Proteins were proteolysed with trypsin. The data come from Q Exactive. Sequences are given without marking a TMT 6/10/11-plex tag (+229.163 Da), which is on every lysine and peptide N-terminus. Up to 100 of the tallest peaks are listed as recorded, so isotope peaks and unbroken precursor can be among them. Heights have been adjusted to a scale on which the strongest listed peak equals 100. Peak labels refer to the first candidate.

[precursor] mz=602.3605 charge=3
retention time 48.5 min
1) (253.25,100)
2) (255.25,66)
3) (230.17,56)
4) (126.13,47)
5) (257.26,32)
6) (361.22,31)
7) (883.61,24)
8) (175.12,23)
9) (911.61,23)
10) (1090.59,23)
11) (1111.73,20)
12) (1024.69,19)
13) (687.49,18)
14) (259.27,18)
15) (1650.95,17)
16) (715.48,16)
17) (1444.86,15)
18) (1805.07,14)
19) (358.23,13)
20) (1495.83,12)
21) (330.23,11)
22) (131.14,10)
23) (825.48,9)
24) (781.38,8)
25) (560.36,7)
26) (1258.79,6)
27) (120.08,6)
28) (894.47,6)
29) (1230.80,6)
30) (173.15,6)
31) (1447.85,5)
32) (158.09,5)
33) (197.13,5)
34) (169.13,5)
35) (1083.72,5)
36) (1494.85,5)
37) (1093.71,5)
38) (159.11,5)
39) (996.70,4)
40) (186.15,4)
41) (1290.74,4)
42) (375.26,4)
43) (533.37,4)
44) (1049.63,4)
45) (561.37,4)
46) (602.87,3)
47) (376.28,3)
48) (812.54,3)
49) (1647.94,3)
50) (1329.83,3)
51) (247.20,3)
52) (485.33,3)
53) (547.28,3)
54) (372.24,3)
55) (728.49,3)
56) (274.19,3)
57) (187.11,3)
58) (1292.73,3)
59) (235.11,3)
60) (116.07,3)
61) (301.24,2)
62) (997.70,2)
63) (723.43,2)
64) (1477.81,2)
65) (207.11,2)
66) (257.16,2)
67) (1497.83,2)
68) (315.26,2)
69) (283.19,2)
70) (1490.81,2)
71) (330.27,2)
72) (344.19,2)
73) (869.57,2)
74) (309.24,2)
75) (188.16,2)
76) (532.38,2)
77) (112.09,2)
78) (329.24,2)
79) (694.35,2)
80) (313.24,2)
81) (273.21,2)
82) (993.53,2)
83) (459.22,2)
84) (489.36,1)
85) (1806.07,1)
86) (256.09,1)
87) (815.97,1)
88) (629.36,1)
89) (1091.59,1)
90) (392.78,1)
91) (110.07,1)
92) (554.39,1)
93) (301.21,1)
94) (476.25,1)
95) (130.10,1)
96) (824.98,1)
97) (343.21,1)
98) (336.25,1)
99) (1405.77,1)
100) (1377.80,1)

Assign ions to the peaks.
175.12 = y1+ +R, 274.19 = y2+ +V, 361.22 = y3+ +S, 476.25 = y4+ +D, 547.28 = y5+ +A, 694.35 = y6+ +F, 781.38 = y7+ +S, 894.47 = y8+ +I, 993.53 = y9+ +V, 1090.59 = y10+ +P, 1447.85 = y11+ +K, 358.23 = b1+ +Q, 715.48 = b2+ +K, 812.54 = b3+ +P, 911.61 = b4+ +V, 1024.69 = b5+ +I, 1111.73 = b6+ +S, 1258.79 = b7+ +F, 1329.83 = b8+ +A, 1444.86 = b9+ +D, 158.09 = y1-NH3+, 257.16 = y2-NH3+, 343.21 = y3-H2O+, 344.19 = y3-NH3+, 459.22 = y4-NH3+, 1093.71 = b6-H2O+, 330.23 = a1+, 687.49 = a2+, 883.61 = a4+, 996.70 = a5+, 1083.72 = a6+, 1230.80 = a7+, 1805.07 = precursor+, 554.39 = internal KPV, 112.09 = Imm-R-NH3, 120.08 = Imm-F, 230.17 = whole tag, 126.13 = tag reporter, 131.14 = tag reporter, 997.70 = a5+ isotope, 1091.59 = y10+ isotope, 1806.07 = precursor+ isotope

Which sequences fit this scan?
1) QKPVISFADSVR (firm)

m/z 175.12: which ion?
The identity of the m/z 175.12 peak is y1+: the last residue (R), charge 1+.

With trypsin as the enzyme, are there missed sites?
None present.